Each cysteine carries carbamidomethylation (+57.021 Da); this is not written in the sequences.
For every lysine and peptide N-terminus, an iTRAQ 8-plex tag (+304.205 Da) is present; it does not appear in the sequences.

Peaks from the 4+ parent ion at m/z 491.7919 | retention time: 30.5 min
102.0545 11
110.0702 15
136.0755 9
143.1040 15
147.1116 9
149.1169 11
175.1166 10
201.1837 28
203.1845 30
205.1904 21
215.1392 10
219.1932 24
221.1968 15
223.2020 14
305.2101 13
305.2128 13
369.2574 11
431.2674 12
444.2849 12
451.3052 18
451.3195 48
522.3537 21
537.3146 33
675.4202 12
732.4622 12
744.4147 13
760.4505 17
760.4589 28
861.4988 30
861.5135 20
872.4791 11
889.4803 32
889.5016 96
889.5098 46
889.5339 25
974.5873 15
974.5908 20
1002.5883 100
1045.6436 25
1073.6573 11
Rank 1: RVELEAALQQAK [0.90]
Modified residues: only the fixed ones; Theoretical neutral mass: 1963.1676 Da; Measured neutral mass: 1963.138 Da; Order taken from the database: R1-A6, L8-Q10
Peaks accounted for:
b6 1002.5883
y1 451.3195
b7^2 537.3146
y4-H2O 760.4589
y2 522.3537
a6 974.5908
cleaved tag 305.2128
Imm-E 102.0545

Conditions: The specimen is from Felis catus. Protease: trypsin. Instrument of acquisition: TripleTOF 5600.